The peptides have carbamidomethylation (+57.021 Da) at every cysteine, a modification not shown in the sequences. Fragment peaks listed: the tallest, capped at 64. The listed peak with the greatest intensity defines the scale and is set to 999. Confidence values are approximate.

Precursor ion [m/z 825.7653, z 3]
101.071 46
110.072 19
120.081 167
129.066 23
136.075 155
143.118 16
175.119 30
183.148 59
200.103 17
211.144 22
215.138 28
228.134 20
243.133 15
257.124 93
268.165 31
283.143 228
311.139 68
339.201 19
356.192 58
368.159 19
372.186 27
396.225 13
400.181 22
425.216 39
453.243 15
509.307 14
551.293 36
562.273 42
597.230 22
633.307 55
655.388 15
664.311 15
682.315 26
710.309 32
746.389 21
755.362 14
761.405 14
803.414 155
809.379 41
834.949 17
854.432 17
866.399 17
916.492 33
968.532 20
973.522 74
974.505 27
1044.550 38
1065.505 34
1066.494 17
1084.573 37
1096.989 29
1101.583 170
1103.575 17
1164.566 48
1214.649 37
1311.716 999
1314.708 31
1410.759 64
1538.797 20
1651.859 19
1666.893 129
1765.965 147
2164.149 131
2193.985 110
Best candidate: FYGGN[+0.9840]GIVGAQVPLGAGIGLAHSYR
Estimated probability: 0.95
Modified residues: deamidation on N5 | Precursor error: +1.4 ppm | Precursor neutral mass: 2474.274 Da | Stretches of unproven order: F1-Y2, G4-N5, A10-Q11, S23-Y24
Annotation: 1311.716 y13, 283.143 a2, 1101.583 y11, 120.081 Imm-F, 803.414 y7, 136.075 Imm-Y, 1765.965 y18, 1666.893 y17, 257.124 internal GAQ, 973.522 y9, 311.139 b2, 1410.759 y14, 183.148 internal PL-CO, 356.192 internal VGAQ, 633.307 y5, 1164.566 b12, 101.071 Imm-Q, 562.273 y4, 809.379 b8, 425.216 y3, 1044.550 y10, 1214.649 y12, 551.293 y11(2+), 1065.505 b11, 916.492 y8, 710.309 b7, 268.165 internal PLG, 175.119 y1, 682.315 a7, 129.066 internal GA, 597.230 b6, 211.144 internal PL, 746.389 y6, 228.134 internal QV, 968.532 y20(2+), 368.159 b3, 339.201 internal PLGA, 110.072 Imm-H, 200.103 internal AQ, 866.399 b9, 761.405 y15-NH3(2+), 509.307 internal PLGAGI, 396.225 internal AQVP

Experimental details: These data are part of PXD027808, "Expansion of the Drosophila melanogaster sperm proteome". Organism of origin: Drosophila melanogaster. The sample: strain: w1118; material: sperm from seminal vesicles; time: 7 days old; medium: cornmeal medium. Digestion protease: trypsin. The data come from Q Exactive.